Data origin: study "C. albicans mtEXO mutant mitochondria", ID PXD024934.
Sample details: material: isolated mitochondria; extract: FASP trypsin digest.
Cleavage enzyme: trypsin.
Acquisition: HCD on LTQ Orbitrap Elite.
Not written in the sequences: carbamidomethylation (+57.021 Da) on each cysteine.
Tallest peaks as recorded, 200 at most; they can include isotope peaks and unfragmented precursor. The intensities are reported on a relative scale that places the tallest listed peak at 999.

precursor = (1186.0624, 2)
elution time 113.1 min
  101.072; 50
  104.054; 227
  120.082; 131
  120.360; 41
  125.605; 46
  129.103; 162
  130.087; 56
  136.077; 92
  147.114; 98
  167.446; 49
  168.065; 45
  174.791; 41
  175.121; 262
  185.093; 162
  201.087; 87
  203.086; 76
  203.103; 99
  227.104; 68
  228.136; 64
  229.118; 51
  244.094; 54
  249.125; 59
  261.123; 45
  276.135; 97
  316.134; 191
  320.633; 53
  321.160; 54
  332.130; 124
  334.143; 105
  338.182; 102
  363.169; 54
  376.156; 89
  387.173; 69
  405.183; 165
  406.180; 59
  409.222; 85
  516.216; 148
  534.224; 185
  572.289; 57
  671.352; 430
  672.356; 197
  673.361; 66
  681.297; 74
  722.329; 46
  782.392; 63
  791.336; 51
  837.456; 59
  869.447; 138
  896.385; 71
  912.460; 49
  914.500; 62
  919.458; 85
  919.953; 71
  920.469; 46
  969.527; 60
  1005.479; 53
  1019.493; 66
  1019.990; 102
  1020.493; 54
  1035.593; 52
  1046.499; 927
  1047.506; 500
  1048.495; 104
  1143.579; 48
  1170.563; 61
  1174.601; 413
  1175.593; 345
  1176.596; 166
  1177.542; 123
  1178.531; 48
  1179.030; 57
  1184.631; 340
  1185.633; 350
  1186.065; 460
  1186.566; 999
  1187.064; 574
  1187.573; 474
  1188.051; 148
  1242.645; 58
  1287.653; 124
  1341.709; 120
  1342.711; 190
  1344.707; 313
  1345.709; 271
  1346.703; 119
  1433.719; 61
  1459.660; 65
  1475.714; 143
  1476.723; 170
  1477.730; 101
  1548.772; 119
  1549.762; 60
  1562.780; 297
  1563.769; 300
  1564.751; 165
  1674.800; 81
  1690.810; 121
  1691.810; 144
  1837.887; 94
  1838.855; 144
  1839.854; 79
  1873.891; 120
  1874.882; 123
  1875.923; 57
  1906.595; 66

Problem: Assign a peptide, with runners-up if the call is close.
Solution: TTMAEFQSMGIKPYDVYAYR (high, 99%)

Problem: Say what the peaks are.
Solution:
m/z 1186.566: precursor++ 13C
m/z 1046.499: y(8)+
m/z 1187.064: precursor++ 13C2
m/z 1047.506: y(8)+ 13C
m/z 1187.573: precursor++ 13C3
m/z 1186.065: precursor++
m/z 671.352: y(5)+
m/z 1174.601: y(9)+
m/z 1344.707: y(11)+
m/z 1562.780: y(13)+
m/z 1345.709: y(11)+ 13C
m/z 175.121: y(1)+
m/z 104.054: immonium M
m/z 672.356: y(5)+ 13C
m/z 316.134: b(3)-H2O+
m/z 534.224: b(5)+
m/z 1476.723: y(12)+ 13C
m/z 405.183: b(4)+
m/z 185.093: b(2)-H2O+
m/z 516.216: b(5)-H2O+
m/z 1691.810: y(14)+ 13C
m/z 1475.714: y(12)+
m/z 120.082: immonium F
m/z 332.130: int. MAE
m/z 1287.653: y(10)+
m/z 1177.542: precursor-NH3++
m/z 1690.810: y(14)+
m/z 1346.703: y(11)+ 13C2
m/z 334.143: b(3)+
m/z 1019.990: y(17)++ 13C
m/z 338.182: y(2)+
m/z 1477.730: y(12)+ 13C2
m/z 203.103: b(2)+
m/z 276.135: int. FQ
m/z 1837.887: y(15)+
m/z 136.077: immonium Y
m/z 201.087: int. AE
m/z 409.222: y(3)+
m/z 919.458: y(15)++
m/z 203.086: int. MA
m/z 681.297: b(6)+
m/z 919.953: y(15)++ 13C
m/z 896.385: b(8)+
m/z 387.173: b(4)-H2O+
m/z 1019.493: y(17)++
m/z 673.361: y(5)+ 13C2
m/z 572.289: y(4)+
m/z 321.160: y(2)-NH3+
m/z 1020.493: y(17)++ 13C2
m/z 363.169: int. FQS
m/z 791.336: b(7)-H2O+
m/z 101.072: immonium Q
m/z 261.123: int. PY

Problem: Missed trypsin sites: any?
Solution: Missed sites: 0.